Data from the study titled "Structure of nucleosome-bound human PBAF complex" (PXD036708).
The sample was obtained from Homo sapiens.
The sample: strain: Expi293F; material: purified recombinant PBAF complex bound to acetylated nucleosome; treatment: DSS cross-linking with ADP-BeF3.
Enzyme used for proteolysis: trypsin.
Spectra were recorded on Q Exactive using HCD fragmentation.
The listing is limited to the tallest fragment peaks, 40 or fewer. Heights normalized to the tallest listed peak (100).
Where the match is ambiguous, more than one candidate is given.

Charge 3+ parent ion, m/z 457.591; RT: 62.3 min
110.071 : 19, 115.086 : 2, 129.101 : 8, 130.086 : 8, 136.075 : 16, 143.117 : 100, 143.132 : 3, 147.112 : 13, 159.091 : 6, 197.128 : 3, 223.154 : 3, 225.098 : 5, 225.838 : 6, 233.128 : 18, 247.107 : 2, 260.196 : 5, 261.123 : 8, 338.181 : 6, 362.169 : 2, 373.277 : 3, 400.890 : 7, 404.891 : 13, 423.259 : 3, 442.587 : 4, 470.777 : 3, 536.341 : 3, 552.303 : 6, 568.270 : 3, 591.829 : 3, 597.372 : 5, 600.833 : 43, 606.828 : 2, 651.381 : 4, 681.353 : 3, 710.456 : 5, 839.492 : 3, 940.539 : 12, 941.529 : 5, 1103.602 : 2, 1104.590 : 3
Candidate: (+57.02)-IPYTELSHIIK
Match confidence: 0.90
Elemental formula: C64H103N15O18
Calculated monoisotopic mass: 1369.7606 Da
Bonds covered: 9 of 10
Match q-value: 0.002
Source protein: Histone acetyltransferase KAT2A (KAT2A, Q92830)
Protein's organism: Homo sapiens
Measured neutral mass: 1369.751 Da
Identified fragments:
110.071	immonium H
129.101	y1-H2O
130.086	y1-NH3
136.075	immonium Y
143.117	a1
147.112	y1
225.098	int SH
233.128	int PY-CO
260.196	y2
261.123	int PY
338.181	int LSH
362.169	int PYT
373.277	y3
400.890	y10+++
470.777	y8++
552.303	y9++
591.829	y10-H2O++
597.372	y5
600.833	y10++
710.456	y6
839.492	y7
940.539	y8
1103.602	y9